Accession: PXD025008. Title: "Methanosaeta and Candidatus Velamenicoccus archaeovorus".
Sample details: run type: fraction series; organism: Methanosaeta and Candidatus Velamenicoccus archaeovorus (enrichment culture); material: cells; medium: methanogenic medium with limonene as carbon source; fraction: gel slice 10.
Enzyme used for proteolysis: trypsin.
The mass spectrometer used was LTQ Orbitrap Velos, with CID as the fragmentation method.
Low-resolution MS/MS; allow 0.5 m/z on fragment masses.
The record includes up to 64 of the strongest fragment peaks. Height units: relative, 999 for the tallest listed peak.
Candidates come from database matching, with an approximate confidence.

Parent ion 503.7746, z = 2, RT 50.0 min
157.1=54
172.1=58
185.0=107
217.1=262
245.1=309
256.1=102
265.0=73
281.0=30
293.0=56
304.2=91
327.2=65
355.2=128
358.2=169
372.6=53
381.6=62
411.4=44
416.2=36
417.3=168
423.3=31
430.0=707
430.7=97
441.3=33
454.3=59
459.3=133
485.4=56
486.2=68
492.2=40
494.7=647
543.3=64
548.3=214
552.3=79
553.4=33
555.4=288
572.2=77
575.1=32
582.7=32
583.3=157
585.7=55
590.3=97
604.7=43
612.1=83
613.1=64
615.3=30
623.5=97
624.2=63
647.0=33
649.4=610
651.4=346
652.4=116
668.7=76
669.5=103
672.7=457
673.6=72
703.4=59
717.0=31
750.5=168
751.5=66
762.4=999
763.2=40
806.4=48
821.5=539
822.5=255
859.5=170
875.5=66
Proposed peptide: MLLTMIRE 0.99
Molecular formula: C43H79N11O12S2
Bonds covered: 7 of 7
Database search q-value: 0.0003
Observed mass: 1005.535 Da
Stretches of unproven order: none
Assignments: {"y6": 762.4, "precursor-H2O(2+)": 494.7, "y5": 649.4, "b2": 245.1, "a2": 217.1, "y4": 548.3, "b7": 859.5, "b3": 358.2, "y3": 417.3, "b4": 459.3, "b5": 590.3, "y2": 304.2, "y7": 875.5, "b6": 703.4, "b4-H2O": 441.3}